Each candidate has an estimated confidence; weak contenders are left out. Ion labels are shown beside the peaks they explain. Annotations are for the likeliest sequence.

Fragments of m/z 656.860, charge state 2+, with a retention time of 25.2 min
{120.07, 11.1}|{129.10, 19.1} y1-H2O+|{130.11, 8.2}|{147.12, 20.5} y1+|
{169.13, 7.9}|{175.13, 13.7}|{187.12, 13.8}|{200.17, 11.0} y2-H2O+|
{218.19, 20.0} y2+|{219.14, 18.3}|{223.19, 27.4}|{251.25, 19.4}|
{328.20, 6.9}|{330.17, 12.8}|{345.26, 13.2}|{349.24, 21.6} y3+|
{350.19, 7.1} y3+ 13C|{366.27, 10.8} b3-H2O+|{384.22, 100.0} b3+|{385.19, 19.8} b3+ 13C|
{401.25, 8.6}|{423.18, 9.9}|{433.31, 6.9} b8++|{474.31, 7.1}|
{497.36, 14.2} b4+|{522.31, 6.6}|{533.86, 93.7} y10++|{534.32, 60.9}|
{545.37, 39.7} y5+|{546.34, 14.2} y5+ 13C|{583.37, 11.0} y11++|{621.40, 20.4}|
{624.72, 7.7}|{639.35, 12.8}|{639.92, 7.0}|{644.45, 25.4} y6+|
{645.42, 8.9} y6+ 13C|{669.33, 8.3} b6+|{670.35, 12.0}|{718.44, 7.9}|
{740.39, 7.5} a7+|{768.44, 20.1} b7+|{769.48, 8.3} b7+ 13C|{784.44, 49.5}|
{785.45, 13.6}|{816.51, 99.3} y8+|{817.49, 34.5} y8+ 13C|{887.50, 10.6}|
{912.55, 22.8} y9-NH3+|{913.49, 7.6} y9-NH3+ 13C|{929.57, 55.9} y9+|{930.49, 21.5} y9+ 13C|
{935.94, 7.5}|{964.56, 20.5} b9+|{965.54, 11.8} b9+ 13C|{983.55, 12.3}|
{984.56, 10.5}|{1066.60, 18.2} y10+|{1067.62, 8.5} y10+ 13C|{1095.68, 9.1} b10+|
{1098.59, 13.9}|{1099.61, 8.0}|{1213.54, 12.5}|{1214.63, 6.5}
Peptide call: FVHIGDVPVMAK - high, 99%
Modifications: none
Cleavages seen: 10 of 11
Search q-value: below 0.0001
Source protein: DNA-directed RNA polymerase subunit beta (Nmar_0347, A9A459)
Protein's organism: Nitrosopumilus maritimus
Stretches of unproven order: G5-D6

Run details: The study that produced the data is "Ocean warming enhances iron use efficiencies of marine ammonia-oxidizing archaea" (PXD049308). This one is from Nitrosopumilus maritimus SCM1. Sample details: strain: SCM1; material: whole cells; medium: trace metal clean medium with 1 mM ammonia. Protein digestion was performed with trypsin. Spectrometer: Orbitrap Fusion. MS2 resolution: low (0.5 m/z tolerance).